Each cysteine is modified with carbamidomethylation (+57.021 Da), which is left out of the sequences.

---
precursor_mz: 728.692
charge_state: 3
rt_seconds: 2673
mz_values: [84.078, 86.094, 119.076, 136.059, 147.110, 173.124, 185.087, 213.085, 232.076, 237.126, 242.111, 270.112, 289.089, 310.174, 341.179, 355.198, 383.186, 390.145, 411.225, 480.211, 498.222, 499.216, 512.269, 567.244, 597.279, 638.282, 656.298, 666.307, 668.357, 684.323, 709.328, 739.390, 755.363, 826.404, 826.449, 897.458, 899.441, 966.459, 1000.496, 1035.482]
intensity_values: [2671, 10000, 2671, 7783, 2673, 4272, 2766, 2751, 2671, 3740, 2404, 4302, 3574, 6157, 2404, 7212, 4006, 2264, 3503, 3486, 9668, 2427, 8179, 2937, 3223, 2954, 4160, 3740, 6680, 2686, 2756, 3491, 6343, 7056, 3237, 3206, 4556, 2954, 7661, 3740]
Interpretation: VPDGLDSAAASSITCAGVTTYK
Confidence in the match: 0.99
Mods: only the fixed ones
Formula: C92H150N24O35S
Calculated mass: 2183.0416 Da
Intensity explained: 62%
Observed mass: 2183.054 Da
Order not shown by the fragments: V1-D6, S11-I13, G17-V18
Peak assignments: 84.08 [imm. K-NH3], 86.09 [imm. L/I], 147.11 [y1], 213.09 [int. PD], 232.08 [int. CA], 270.11 [int. PDG], 310.17 [y2], 390.15 [int. TCAG], 411.23 [y3], 498.22 [int. PDGLD], 512.27 [y4], 597.28 [b6], 666.31 [b7-H2O], 668.36 [y6], 684.32 [b7], 739.39 [y7], 755.36 [b8], 826.40 [b9], 897.46 [b10], 899.44 [y8], 966.46 [b11-H2O], 1000.50 [y9]

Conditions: Proteins were proteolysed with trypsin.